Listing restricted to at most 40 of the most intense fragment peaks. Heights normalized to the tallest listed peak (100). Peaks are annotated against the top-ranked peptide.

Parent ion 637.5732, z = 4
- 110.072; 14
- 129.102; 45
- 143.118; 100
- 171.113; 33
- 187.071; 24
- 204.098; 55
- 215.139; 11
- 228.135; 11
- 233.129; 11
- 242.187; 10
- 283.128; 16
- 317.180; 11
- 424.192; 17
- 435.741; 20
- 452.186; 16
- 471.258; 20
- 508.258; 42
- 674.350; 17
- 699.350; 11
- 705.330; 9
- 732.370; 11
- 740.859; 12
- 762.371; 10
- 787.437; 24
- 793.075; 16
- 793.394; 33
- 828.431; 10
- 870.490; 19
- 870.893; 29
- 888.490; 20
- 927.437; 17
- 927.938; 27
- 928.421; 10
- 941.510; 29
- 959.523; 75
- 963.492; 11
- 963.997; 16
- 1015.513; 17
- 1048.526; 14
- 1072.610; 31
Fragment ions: y2 at 283.13, y16^2+ at 963.49, b2 at 171.11, b13^2+ at 705.33, a2 at 143.12, int AENH at 452.19, imm. H at 110.07, y16^2+ isotope at 964.00
Possible identities: {"GLAENHPAYERGNIQMELKITY": "tentative"}
Measured neutral mass: 2546.264 Da
Apparently also in the isolation window: AMTKLEITAINA/2 at m/z 638.35, with y2 at 204.10, y3 at 317.18, b6 at 674.35, b7 at 787.44, b8 at 888.49, b9 at 959.52, b10 at 1072.61

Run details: Sample organism: Akkermansia muciniphila ATCC BAA-835. Conditions of this sample: strain: MucT (ATCC BAA-835); material: cells; medium: basal medium; treatment: vehicle control; time: 21 h. The protease used was trypsin. Which instrument and fragmentation? Orbitrap Exploris 480 and HCD.